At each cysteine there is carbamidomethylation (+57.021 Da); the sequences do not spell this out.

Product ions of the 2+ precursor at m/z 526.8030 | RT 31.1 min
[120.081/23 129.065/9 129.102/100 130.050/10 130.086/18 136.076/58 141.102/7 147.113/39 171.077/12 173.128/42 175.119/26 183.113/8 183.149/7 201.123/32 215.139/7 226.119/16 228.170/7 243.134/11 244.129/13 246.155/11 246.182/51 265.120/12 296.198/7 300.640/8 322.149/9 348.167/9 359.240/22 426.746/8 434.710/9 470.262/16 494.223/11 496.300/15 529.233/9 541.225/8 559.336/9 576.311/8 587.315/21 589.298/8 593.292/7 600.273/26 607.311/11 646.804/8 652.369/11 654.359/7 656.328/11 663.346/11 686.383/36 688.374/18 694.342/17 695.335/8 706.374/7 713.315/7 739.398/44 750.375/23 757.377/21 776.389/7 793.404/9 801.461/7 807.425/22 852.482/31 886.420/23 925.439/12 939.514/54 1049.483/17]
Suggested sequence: ISLSYKDVK
How sure: secure, 99%
PTMs: none
Share of listed intensity explained: 48%
Cleavages seen: 6 of 8
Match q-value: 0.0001
Organism: Dicentrarchus labrax
Residues whose order the peaks leave open: Y5-D7
Fragment ions: 129.102 (y1-H2O); 130.086 (y1-NH3); 136.076 (Imm-Y); 147.113 (y1); 173.128 (a2); 183.113 (b2-H2O); 201.123 (b2); 228.170 (y2-H2O); 246.182 (y2); 296.198 (b3-H2O); 426.746 (y7 2+); 470.262 (y8 2+); 494.223 (internal SYKD); 652.369 (y5); 739.398 (y6); 807.425 (b7); 852.482 (y7); 939.514 (y8)
Probably mixed in: APIDKYETCHLAR [z=3] - 175.119 (y1); 246.155 (y2); 359.240 (y3); 496.300 (y4); 656.328 (y5); 757.377 (y6); 886.420 (y7); 1049.483 (y8)

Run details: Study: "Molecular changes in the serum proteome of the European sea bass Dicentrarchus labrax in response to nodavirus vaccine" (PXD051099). The sample is from Dicentrarchus labrax. Recorded for this sample: material: blood serum. Enzymatic digestion was performed using trypsin. Instrument = Orbitrap Exploris 480.